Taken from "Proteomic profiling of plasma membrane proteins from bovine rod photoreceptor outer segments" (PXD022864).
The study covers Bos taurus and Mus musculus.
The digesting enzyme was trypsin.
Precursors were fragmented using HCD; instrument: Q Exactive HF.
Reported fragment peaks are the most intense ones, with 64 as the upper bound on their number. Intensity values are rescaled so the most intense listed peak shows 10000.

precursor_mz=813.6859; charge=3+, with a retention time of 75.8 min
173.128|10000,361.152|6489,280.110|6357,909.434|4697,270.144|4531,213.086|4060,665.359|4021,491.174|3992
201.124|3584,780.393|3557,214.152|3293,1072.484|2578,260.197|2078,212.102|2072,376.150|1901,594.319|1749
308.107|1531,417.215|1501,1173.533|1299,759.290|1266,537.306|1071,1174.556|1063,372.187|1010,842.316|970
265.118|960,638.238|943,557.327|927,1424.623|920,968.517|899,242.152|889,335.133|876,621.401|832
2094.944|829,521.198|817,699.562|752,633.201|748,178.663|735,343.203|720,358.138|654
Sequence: SIC[Carbamidomethyl]FPDYDGPNTYEDAGNYIK
Reliability: 0.99
Not ruled out: none close
Modified residues: carbamidomethylation on C3; Molecular formula: C108H151N25O38S; Calculated monoisotopic mass: 2438.0373 Da; Intensity explained: 73%; Bonds covered: 10 of 20; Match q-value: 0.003; Taxon: Mus musculus
Marked peaks: 173.128 -> a2; 361.152 -> b3; 280.110 -> int. C[Carbamidomethyl]F-CO; 909.434 -> y8; 213.086 -> int. PD; 665.359 -> y6; 491.174 -> int. PDYD; 201.124 -> b2; 780.393 -> y7; 1072.484 -> y9; 260.197 -> y2; 212.102 -> int. PN; 376.150 -> int. PDY; 594.319 -> y5; 308.107 -> int. C[Carbamidomethyl]F; 1173.533 -> y10; 537.306 -> y4; 265.118 -> int. TY; 1424.623 -> y13-NH3; 335.133 -> int. GNY